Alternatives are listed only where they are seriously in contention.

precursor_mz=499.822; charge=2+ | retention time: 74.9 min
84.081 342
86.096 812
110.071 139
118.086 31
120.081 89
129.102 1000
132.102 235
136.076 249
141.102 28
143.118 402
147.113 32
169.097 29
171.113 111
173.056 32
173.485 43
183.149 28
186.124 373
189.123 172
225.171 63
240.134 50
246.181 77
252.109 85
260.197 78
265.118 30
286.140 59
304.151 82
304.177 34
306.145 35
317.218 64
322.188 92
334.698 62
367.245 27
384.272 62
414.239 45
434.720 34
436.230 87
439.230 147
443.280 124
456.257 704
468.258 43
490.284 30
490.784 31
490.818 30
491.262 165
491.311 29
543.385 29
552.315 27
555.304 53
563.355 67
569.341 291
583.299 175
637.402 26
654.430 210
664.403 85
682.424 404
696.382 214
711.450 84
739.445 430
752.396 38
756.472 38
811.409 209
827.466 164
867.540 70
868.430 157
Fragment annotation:
- y1 +I, 132.102
- y2 +K, 260.197
- y3 +G, 317.218
- y5 +LL, 543.385
- b4, 456.257
- b5 +L, 569.341
- b6 +L, 682.424
- b7 +G, 739.445
- b8 +K, 867.540
- b4-17, 439.230
- b5-17, 552.315
- a6, 654.430
- a7, 711.450
- parent-18^2, 490.818
- parent-17^2, 491.311
- immonium K-17, 84.081
- immonium L/I, 86.096
Assignment: RLADLLGKI
P(correct): 0.99
Mods: none
Formula: C45H83N13O12
Monoisotopic mass: 997.6284 Da
Backbone bonds with an ion: 5 of 8
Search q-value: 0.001
From protein: Cytoplasmic dynein 1 heavy chain 1 (DYNC1H1, Q14204)
Protein's organism: Homo sapiens
Neutral mass: 997.629 Da
Probable co-eluting peptide: GIYTGFIKV [z=2] - y1 118.086, b2 171.113, y2 246.181, y5 563.355, y6 664.403, b7 752.396, y7 827.466

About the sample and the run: Sample organism: Homo sapiens. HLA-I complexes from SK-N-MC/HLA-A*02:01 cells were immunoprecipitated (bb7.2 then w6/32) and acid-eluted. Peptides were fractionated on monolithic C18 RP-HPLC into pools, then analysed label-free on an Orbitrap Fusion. Recorded for this sample: run type: fraction series; strain: SK-N-MC expressing HLA-A*02:01; material: cells; health: Ewing sarcoma; treatment: interferon gamma; dose: 100 IU/mL; time: 24 h; extract: HLA class I peptides (bb7.2 immunoprecipitation); fraction: 7. These peptides were analyzed without prior protease digestion. Spectra were acquired by HCD fragmentation; the instrument was Orbitrap Fusion.